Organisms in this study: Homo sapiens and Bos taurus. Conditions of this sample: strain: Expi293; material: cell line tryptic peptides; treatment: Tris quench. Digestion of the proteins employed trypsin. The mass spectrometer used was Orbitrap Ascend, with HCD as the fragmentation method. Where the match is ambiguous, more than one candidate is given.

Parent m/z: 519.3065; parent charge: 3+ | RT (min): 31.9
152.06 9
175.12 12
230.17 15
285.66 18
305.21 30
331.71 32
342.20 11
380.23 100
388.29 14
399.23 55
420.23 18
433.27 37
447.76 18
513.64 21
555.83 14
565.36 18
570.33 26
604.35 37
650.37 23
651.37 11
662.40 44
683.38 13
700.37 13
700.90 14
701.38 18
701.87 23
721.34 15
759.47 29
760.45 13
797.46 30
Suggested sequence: [TMTpro]-QHLNPPGGK[TMTpro], 0.99
Mods: a TMTpro tag on the N-terminus and a TMTpro tag on K9 | Monoisotopic mass: 1554.9128 Da | Explained intensity: 60% | Backbone bonds with an ion: 5 of 8 | Protein match: Jupiter microtubule associated homolog 2 (JPT2, Q9H910) | Protein positions: 82-90 | Organism: Homo sapiens | Order not shown by the fragments: L3-N4, G7-K9
Fragment assignments:
152.06 9 ?
175.12 12 ?
230.17 15 ?
285.66 18 b2²⁺
305.21 30 tag ion
331.71 32 y4²⁺
342.20 11 ?
380.23 100 y5²⁺
388.29 14 ?
399.23 55 b4²⁺
420.23 18 ?
433.27 37 b1
447.76 18 b5²⁺
513.64 21 ?
555.83 14 ?
565.36 18 y3
570.33 26 b2
604.35 37 ?
650.37 23 ?
651.37 11 ?
662.40 44 y4
683.38 13 ?
700.37 13 ?
700.90 14 ?
701.38 18 ?
701.87 23 ?
721.34 15 ?
759.47 29 y5
760.45 13 ?
797.46 30 b4